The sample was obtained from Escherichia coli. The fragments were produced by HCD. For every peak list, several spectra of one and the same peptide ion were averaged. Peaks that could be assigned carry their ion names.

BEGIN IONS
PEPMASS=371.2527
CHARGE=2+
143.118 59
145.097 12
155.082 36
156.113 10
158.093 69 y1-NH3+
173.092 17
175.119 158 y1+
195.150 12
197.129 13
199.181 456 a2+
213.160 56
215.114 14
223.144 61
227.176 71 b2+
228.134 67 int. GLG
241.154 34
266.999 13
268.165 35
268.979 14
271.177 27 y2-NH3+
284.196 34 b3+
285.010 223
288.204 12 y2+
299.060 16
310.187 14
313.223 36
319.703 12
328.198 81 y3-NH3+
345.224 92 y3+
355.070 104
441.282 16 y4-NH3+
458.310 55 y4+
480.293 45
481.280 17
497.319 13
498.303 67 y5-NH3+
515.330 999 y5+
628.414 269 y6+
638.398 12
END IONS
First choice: LLGLGLR, very high, 99%
Elemental formula: C34H64N10O8
Calculated mass: 740.4909 Da
Bond coverage: 6 of 6
Source protein: Large ribosomal subunit protein uL30 (rpmD, P0AG51)
Protein positions: 24-30
Species: Escherichia coli
Order taken from the database: none